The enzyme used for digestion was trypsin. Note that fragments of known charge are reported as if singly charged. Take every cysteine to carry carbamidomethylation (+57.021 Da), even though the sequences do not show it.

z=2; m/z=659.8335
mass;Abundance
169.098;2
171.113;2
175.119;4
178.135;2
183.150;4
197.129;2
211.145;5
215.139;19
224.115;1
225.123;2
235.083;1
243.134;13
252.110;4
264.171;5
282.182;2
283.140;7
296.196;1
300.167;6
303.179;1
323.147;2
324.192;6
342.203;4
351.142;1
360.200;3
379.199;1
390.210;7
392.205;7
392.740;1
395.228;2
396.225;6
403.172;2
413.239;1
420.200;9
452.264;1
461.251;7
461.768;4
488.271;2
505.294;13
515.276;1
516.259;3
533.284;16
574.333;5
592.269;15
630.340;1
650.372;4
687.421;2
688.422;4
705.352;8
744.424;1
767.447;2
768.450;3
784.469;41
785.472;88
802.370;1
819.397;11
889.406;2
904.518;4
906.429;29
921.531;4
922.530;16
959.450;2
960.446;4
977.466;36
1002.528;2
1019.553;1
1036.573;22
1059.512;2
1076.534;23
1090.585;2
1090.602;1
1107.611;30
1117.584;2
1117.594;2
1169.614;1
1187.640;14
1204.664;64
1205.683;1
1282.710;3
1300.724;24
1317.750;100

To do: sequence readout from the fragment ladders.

The precursor has m/z 659.8335 and charge 2+, which gives a neutral mass of 1317.652 Da.

y series, C-terminal end first, starting from the mass of water plus a proton (19.018):
y1 175.119: +156.101 = R
y2 303.179: +128.060 = Q
y3 390.210: +87.031 = S
y5 592.269: +202.059 = possibly A + M, or D + S
y6 705.352: +113.083 = L/I
y7 819.397: +114.045 = N
y8 906.429: +87.032 = S
y9 977.466: +71.037 = A
y10 1076.534: +99.068 = V
From the final y ion to the whole peptide (MH+): 242.13 = possibly E + L/I, or K + N

b ladder (N-terminus first), start = proton (1.007):
b2 243.134: +242.127 = possibly E + L/I, or K + N
b3 342.203: +99.069 = V
b4 413.239: +71.036 = A

Result: [242.127 Da]VASNL[202.059 Da]SQR, incomplete where a mass is shown. Each L may be isoleucine.

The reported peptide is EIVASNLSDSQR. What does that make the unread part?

- EI: calculated 242.127, observed 242.127
- SD: calculated 202.059, observed 202.059
Its calculated mass is 1317.652 Da, and the precursor gives 1317.652.

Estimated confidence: 99%
Ion assignments: 175.119: y1; 215.139: a2; 225.123: b2-18; 243.134: b2; 303.179: y2; 324.192: b3-18; 342.203: b3; 390.210: y3; 395.228: b4-18; 413.239: b4; 592.269: y5; 705.352: y6; 802.370: y7-17; 819.397: y7; 889.406: y8-17; 906.429: y8; 959.450: y9-18; 960.446: y9-17; 977.466: y9; 1059.512: y10-17; 1076.534: y10